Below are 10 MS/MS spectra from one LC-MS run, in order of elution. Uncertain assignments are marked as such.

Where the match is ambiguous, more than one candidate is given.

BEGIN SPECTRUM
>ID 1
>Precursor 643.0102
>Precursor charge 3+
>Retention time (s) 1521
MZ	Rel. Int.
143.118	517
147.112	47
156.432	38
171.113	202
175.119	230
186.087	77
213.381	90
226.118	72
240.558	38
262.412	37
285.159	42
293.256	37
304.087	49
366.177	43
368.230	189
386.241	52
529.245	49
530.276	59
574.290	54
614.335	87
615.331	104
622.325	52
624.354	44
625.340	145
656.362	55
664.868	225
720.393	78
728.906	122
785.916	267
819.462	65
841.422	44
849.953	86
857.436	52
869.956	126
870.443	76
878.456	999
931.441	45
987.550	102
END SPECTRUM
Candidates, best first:
- AVGQNQGQRPAVTETITR selected as M+1 (99%)
PTMs: none | Chemical formula: C79H136N28O28
What each peak is: 878.456 -> y16(2+), 143.118 -> a2, 785.916 -> y14(2+), 175.119 -> y1, 664.868 -> y12(2+), 171.113 -> b2, 869.956 -> y16-17(2+), 728.906 -> y13(2+), 987.550 -> y9, 849.953 -> y15(2+), 720.393 -> y6, 186.087 -> int(GQ), 819.462 -> y7, 656.362 -> y12-17(2+), 841.422 -> y15-17(2+), 285.159 -> int(VGQ)

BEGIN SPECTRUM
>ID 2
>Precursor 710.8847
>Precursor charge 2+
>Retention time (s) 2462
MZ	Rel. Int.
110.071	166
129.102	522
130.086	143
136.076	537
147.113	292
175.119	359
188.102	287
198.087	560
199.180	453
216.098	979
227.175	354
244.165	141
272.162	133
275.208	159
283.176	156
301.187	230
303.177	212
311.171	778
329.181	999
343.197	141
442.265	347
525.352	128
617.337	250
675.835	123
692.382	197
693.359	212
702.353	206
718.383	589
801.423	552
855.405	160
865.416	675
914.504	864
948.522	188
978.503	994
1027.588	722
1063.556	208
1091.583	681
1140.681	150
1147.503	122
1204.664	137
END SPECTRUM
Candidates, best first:
- NTIIIM(ox)TSNIGAR selected as M+1 (99%)
PTMs: oxidation on M6 | Chemical formula: C59H106N18O20S
What each peak is: 329.181 -> b3, 978.503 -> y9, 216.098 -> b2, 914.504 -> y9-64, 311.171 -> b3-18, 1027.588 -> y10-64, 1091.583 -> y10, 865.416 -> y8, 718.383 -> y7, 198.087 -> b2-18, 801.423 -> y8-64, 199.180 -> int(II-28), 175.119 -> y1, 227.175 -> int(II), 442.265 -> b4, 188.102 -> a2, 617.337 -> y6, 301.187 -> a3, 303.177 -> y3, 1204.664 -> y11

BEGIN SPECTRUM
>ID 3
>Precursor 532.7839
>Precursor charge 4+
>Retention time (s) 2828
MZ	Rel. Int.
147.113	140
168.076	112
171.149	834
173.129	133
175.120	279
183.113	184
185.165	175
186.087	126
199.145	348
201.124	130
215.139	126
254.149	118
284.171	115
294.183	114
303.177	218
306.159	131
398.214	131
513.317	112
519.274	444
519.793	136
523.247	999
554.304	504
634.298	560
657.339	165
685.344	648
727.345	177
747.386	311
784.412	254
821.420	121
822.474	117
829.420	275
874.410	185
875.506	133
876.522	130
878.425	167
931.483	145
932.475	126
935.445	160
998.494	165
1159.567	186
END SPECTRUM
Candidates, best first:
- VVISAPSKDAPMFVMGVNHK selected as M+1 (99%)
PTMs: none | Chemical formula: C95H155N25O26S2
What each peak is: 523.247 -> y9-17(2+), 171.149 -> a2, 685.344 -> y6, 554.304 -> y5, 199.145 -> b2, 829.420 -> y15(2+), 784.412 -> y7, 1159.567 -> y10, 183.113 -> int(IS-18), 931.483 -> y8, 147.113 -> y1, 173.129 -> int(IS-28), 398.214 -> y3, 201.124 -> int(IS), 284.171 -> y2

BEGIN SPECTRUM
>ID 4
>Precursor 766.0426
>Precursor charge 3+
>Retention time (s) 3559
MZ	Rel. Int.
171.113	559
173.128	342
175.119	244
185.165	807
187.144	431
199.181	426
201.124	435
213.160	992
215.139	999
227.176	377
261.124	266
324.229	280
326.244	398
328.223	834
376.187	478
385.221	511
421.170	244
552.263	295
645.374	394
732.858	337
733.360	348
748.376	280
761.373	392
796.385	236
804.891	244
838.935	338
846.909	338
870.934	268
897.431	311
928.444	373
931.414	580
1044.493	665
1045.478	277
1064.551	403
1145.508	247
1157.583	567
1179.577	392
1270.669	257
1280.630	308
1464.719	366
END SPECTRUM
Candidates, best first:
- GILSM(ox)ANSGPATN(deam)GSQFFITHK selected as M+1 (80%)
What each peak is: 171.113 -> b2, 385.221 -> y3, 1064.551 -> y9, 645.374 -> y5, 1179.577 -> y10, 1280.630 -> y11

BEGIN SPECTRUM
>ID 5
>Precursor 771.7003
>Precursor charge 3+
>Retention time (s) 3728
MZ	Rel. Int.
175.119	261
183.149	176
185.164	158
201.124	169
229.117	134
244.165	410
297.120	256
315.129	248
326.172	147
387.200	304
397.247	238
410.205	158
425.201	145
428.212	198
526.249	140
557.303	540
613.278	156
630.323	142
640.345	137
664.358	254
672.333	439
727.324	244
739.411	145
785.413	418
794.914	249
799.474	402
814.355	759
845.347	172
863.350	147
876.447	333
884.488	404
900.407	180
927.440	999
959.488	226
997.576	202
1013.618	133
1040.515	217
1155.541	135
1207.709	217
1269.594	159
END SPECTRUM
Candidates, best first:
- EANLLATGDSANDILSNSTYDK selected as M+1 (98%)
PTMs: none | Chemical formula: C96H154N26O40
What each peak is: 927.440 -> y8, 814.355 -> y7, 297.120 -> b3-18, 315.129 -> b3, 727.324 -> y6, 1040.515 -> y9, 428.212 -> b4, 1269.594 -> y11, 410.205 -> b4-18, 613.278 -> y5, 425.201 -> y3, 526.249 -> y4, 1155.541 -> y10

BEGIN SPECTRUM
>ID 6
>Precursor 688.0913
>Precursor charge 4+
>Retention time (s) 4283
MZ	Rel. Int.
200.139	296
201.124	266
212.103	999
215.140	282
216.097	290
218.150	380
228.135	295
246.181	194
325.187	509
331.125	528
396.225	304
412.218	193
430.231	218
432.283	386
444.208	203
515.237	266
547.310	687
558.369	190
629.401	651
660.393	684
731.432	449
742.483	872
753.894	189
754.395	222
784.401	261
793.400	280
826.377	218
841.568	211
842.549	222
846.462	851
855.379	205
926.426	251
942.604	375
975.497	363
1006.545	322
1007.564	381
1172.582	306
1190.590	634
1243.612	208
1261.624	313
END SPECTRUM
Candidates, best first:
- GLSTAVGDEGGFAPNLAGGTEDALDTIAK selected as M+2 (90%)
PTMs: none | Chemical formula: C117H187N31O45
What each peak is: 212.103 -> int(PN), 846.462 -> y8, 547.310 -> y5, 660.393 -> y6, 1190.590 -> y12, 325.187 -> int(PNL), 731.432 -> y7, 432.283 -> y4, 218.150 -> y2, 975.497 -> y9, 1261.624 -> y13, 1172.582 -> y12-18, 396.225 -> int(APNL), 200.139 -> y2-18, 228.135 -> int(NL), 216.097 -> int(GGT), 215.140 -> int(TI), 793.400 -> y16(2+), 201.124 -> y2-17, 784.401 -> y16-18(2+), 926.426 -> b11-18, 430.231 -> b5, 1243.612 -> y13-18, 412.218 -> b5-18

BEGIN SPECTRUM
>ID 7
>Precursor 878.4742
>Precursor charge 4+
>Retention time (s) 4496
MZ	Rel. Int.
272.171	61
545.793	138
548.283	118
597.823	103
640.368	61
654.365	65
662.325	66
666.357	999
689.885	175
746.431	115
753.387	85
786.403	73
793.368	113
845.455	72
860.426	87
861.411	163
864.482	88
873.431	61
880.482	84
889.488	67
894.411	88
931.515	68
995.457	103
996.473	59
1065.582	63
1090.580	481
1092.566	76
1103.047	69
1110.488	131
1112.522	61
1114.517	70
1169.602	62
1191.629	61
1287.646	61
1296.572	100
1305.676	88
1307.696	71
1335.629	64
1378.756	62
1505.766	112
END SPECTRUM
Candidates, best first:
- ALKNTLSHLSELALGGTAVGTGLNTPEGYDVLVAK selected as M+1 (80%)
- ALKNTLSHLSELALGGTAVGTGLN(deam)TPEGYDVLVAK (10%)
Deamidation and a 13C precursor both add about 1 Da.
What each peak is (best match): 1090.580 -> y10, 689.885 -> b13(2+), 545.793 -> y10(2+), 746.431 -> b14(2+), 597.823 -> b11(2+), 864.482 -> y8, 1305.676 -> y12, 880.482 -> b18-18(2+), 845.455 -> b17-17(2+), 889.488 -> b18(2+), 654.365 -> b12(2+), 1378.756 -> b13, 1191.629 -> y11, 1287.646 -> y12-18

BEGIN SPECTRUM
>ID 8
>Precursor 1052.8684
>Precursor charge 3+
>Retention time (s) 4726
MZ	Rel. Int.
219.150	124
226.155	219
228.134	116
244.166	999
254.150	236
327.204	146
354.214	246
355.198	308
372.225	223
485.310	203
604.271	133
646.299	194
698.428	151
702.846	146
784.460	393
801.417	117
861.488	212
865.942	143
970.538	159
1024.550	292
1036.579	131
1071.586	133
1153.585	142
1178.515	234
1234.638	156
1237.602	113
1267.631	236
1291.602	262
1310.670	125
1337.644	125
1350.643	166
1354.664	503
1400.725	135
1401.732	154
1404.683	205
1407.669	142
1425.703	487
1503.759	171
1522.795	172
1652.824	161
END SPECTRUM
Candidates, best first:
- FVNNEMKEGELLVNLASNEYYNVLQPK selected as M+1 (99%)
PTMs: none | Chemical formula: C141H219N35O45S
What each peak is: 244.166 -> y2, 1354.664 -> y11, 1425.703 -> y12, 355.198 -> y3-17, 1024.550 -> y8, 1291.602 -> b11, 354.214 -> y3-18, 1267.631 -> y10, 1178.515 -> b10, 372.225 -> y3, 226.155 -> y2-18, 861.488 -> y7, 1404.683 -> b12, 485.310 -> y4, 646.299 -> b11(2+), 1503.759 -> b13, 1652.824 -> y14, 698.428 -> y6, 702.846 -> b12(2+), 327.204 -> int(LVN), 865.942 -> b15(2+), 1153.585 -> y9, 604.271 -> b5, 1337.644 -> y11-17, 219.150 -> a2, 228.134 -> int(NL)

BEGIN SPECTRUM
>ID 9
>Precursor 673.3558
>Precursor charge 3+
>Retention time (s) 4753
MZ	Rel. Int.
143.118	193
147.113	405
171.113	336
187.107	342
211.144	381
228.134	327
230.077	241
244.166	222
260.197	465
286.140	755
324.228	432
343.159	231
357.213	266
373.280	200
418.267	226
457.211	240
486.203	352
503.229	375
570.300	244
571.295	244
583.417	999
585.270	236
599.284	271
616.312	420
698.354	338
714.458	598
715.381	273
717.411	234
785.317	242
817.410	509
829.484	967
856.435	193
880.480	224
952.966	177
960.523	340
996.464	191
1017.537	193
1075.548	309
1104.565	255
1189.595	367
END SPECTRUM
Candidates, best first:
- LSGMNLVINDMDMPLIIK selected as M+1 (99%)
PTMs: none | Chemical formula: C88H153N21O26S3
What each peak is: 583.417 -> y5, 829.484 -> y7, 714.458 -> y6, 260.197 -> y2, 324.228 -> int(PLI), 616.312 -> b6, 147.113 -> y1, 211.144 -> int(PL), 503.229 -> b5, 1189.595 -> y10, 486.203 -> b5-17, 960.523 -> y8, 698.354 -> b7-17, 228.134 -> int(NL), 1075.548 -> y9, 715.381 -> b7, 599.284 -> b6-17, 230.077 -> int(ND), 457.211 -> int(DMPL), 343.159 -> int(IND), 373.280 -> y3

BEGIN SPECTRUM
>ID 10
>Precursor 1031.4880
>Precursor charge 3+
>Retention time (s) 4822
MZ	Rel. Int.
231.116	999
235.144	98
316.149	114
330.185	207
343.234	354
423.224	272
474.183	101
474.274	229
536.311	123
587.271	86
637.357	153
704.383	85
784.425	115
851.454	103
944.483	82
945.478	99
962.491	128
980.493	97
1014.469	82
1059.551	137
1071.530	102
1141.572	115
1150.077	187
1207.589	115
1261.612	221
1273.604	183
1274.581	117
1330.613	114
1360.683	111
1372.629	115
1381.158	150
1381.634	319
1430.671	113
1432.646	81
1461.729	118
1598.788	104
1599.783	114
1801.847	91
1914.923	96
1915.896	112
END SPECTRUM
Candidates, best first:
- MVVTDMDGTLLNSDHTVSN(deam)QFFTLFEK selected as M+2 (90%)
PTMs: deamidation on N19 | Chemical formula: C136H208N32O46S2
What each peak is: 231.116 -> b2, 423.224 -> y3, 1261.612 -> y10, 330.185 -> b3, 1150.077 -> y20(2+), 637.357 -> y5, 1059.551 -> y8, 536.311 -> y4, 1461.729 -> y12, 1372.629 -> y24-17(2+), 784.425 -> y6, 1207.589 -> y21(2+), 1599.783 -> y13 isotope, 1330.613 -> y23(2+), 316.149 -> int(VTD), 1430.671 -> y25(2+), 1360.683 -> y11, 1598.788 -> y13

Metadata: The sample material stems from Maribacter sp. MAR_2009_72. Sample conditions: strain: MAR_2009_72 (DSM 29384); material: cells; medium: HaHa_100V with 0.3 g/L casamino acids; treatment: galactose; dose: 2 g/L; time: harvest at OD600 0.25. The protease here was trypsin. Instrument: Q Exactive HF (fragmentation by HCD).